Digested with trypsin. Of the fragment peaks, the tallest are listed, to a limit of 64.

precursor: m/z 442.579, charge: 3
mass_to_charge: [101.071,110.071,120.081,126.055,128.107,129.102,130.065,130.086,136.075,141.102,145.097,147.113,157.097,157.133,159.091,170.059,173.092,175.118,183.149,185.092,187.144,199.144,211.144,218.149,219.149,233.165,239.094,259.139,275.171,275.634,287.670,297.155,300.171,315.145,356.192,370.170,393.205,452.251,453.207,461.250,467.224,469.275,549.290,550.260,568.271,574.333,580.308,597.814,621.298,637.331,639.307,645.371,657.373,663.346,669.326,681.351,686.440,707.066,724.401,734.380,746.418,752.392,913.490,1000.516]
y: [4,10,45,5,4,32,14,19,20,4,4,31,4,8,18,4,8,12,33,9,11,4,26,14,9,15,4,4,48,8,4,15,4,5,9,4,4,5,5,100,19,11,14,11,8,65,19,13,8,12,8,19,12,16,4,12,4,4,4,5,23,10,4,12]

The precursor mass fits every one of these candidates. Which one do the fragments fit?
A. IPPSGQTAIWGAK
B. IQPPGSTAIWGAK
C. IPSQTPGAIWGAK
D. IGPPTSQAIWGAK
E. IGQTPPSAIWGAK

Candidate A, IPPSGQTAIWGAK. In terms of matched b and y ions, the counts are 13 for A, 11 for B, 10 for C, 9 for D and 9 for E.

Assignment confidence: 99%
Annotation: y1 at 147.113; y2 at 218.149; y3 at 275.171; y4 at 461.250; y5 at 574.333; y5(2+) at 287.670; y6 at 645.371; y7 at 746.418; b2 at 211.144; b5 at 452.251; b6 at 580.308; b7 at 681.351; b8 at 752.392; y1-18 at 129.102; y1-17 at 130.086; y9-18 at 913.490; y10-18 at 1000.516; y11-18(2+) at 549.290; y12-18(2+) at 597.814; b7-18 at 663.346; b8-18 at 734.380; a2 at 183.149; a8 at 724.401; int. TA-28 at 145.097; int. PS-28 at 157.097; int. TA at 173.092; int. PS at 185.092; int. IW at 300.171; int. WGA at 315.145; int. PSGQ at 370.170; int. PPSGQ at 467.224; int. PPSGQT at 568.271; immonium Q at 101.071; immonium W at 159.091